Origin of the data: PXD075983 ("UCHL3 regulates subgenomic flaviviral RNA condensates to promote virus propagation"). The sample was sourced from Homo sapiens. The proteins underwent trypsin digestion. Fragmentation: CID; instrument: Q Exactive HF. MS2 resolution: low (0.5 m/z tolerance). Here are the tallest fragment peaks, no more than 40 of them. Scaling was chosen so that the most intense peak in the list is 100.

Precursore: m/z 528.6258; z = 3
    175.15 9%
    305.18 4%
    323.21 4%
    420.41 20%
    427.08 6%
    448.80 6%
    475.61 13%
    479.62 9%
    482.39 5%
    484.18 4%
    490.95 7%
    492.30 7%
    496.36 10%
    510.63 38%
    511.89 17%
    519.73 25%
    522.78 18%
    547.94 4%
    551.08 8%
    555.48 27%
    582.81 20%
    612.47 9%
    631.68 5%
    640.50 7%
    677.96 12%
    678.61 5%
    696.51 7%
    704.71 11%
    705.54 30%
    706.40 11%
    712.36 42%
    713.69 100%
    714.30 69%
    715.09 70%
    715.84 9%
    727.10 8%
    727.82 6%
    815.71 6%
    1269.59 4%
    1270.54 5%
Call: [TMTpro]-DK[TMTpro]QENGER
Assignment confidence: 0.99
Mods: a TMTpro tag on the N-terminus and a TMTpro tag on K2
Elemental formula: C53[13C]14H112N16[15N]4O23
Theoretical neutral mass: 1582.8560 Da
Share of listed intensity explained: 23%
Cleavages seen: 6 of 7
Protein match: Lysine-specific demethylase 9 (RSBN1, Q5VWQ0)
Assignments:
    175.15 9% "y1"
    305.18 4% "unassigned"
    323.21 4% "unassigned"
    420.41 20% "b1"
    427.08 6% "b2++"
    448.80 6% "unassigned"
    475.61 13% "unassigned"
    479.62 9% "unassigned"
    482.39 5% "unassigned"
    484.18 4% "unassigned"
    490.95 7% "b3++"
    492.30 7% "unassigned"
    496.36 10% "unassigned"
    510.63 38% "unassigned"
    511.89 17% "unassigned"
    519.73 25% "unassigned"
    522.78 18% "parent-H2O+++"
    547.94 4% "unassigned"
    551.08 8% "unassigned"
    555.48 27% "b4++"
    582.81 20% "y7++"
    612.47 9% "b5++"
    631.68 5% "unassigned"
    640.50 7% "unassigned"
    677.96 12% "unassigned"
    678.61 5% "unassigned"
    696.51 7% "b7-H2O++"
    704.71 11% "unassigned"
    705.54 30% "b7++"
    706.40 11% "unassigned"
    712.36 42% "unassigned"
    713.69 100% "unassigned"
    714.30 69% "unassigned"
    715.09 70% "unassigned"
    715.84 9% "unassigned"
    727.10 8% "unassigned"
    727.82 6% "unassigned"
    815.71 6% "unassigned"
    1269.59 4% "unassigned"
    1270.54 5% "unassigned"